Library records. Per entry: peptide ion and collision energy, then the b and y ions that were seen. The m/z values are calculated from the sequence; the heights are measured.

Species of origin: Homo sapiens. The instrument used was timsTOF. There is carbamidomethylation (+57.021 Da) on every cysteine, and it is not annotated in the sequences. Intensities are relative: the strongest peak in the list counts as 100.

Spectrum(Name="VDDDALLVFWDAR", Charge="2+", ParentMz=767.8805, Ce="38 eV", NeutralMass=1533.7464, mz_array=[841.430, 1320.658, 906.483, 516.194, 547.262, 742.362, 694.331, 1019.567, 361.183, 445.157, 793.399, 629.278], intensity_array=[100, 62, 60, 54, 54, 52, 48, 36, 30, 30, 25, 7], annotation=["b8", "y11", "y7", "b5", "y4", "b7", "y5", "y8", "y3", "b4", "y6", "b6"])

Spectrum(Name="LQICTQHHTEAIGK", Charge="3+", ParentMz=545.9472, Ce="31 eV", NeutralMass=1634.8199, mz_array=[378.206, 641.304, 761.875, 697.846, 446.735, 204.134, 561.289, 517.298, 660.312, 744.371, 892.464, 618.346, 355.234, 755.405, 388.255, 745.364, 1121.570], intensity_array=[100, 93, 80, 79, 75, 72, 66, 63, 60, 59, 56, 48, 46, 44, 44, 34, 22], annotation=["y7 2+", "y11 2+", "y13 2+", "y12 2+", "y8 2+", "y2", "y10 2+", "y5", "b11 2+", "b6", "y8", "y6", "b3", "y7", "y4", "b13 2+", "y10"])

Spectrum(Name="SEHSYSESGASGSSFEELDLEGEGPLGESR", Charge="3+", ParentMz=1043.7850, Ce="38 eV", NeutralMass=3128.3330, mz_array=[715.373, 391.194, 633.747, 901.437, 1050.438, 1114.959, 879.840, 820.311, 1143.469, 1035.401, 1500.718, 572.286, 448.215, 262.151, 1112.006, 1207.991, 658.352, 1047.977, 993.895, 1143.564, 604.236, 1434.602, 907.343, 1122.433, 1370.081, 1258.591, 1030.480, 1371.675, 936.382], intensity_array=[100, 96, 83, 83, 83, 69, 68, 65, 64, 61, 60, 59, 55, 50, 49, 47, 45, 42, 40, 37, 35, 31, 30, 29, 27, 24, 19, 18, 6], annotation=["y7", "y3", "b13 2+", "y9", "b20 2+", "b21 2+", "b17 2+", "b7", "b22 2+", "b10", "y14", "y11 2+", "y4", "y2", "y22 2+", "b23 2+", "y6", "y20 2+", "b19 2+", "y11", "b5", "b28 2+", "b8", "b11", "b27 2+", "y12", "y10", "y13", "b18 2+"])

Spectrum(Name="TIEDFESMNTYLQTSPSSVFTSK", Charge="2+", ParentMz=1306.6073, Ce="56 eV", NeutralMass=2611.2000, mz_array=[735.320, 939.478, 852.446, 1040.526, 1168.584, 344.182, 482.261, 335.193, 459.209, 668.361, 1444.630, 1331.546, 1281.668, 581.329, 822.352, 755.393, 1572.689, 1168.483, 1067.435, 1444.732], intensity_array=[100, 86, 82, 79, 75, 72, 66, 64, 55, 53, 49, 44, 43, 42, 31, 24, 22, 21, 17, 17], annotation=["b6", "y9", "y8", "y10", "y11", "b3", "y4", "y3", "b4", "y6", "b12", "b11", "y12", "y5", "b7", "y7", "b13", "b10", "b9", "y13"])

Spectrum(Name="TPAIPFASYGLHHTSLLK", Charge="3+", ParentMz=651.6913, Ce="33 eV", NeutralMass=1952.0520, mz_array=[383.229, 584.827, 503.296, 785.922, 926.509, 1255.679, 663.862, 628.343, 698.420, 737.396, 270.145, 1005.584, 561.361, 480.282, 948.483, 460.313, 835.478, 1473.785], intensity_array=[100, 96, 75, 69, 67, 63, 59, 54, 52, 46, 44, 40, 40, 38, 38, 33, 24, 15], annotation=["b4", "y10 2+", "y9 2+", "y14 2+", "y17 2+", "y11", "y12 2+", "y11 2+", "y6", "y13 2+", "b3", "y9", "y5", "b5", "b9", "y4", "y7", "y13"])

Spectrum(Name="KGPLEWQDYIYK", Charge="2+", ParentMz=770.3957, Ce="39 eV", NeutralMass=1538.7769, mz_array=[1354.668, 711.382, 1230.615, 954.468, 396.261, 701.350, 1117.531, 310.176, 1257.615], intensity_array=[100, 68, 64, 62, 60, 58, 57, 55, 39], annotation=["y10", "b6", "b10", "b8", "b4", "y5", "b9", "y2", "y9"])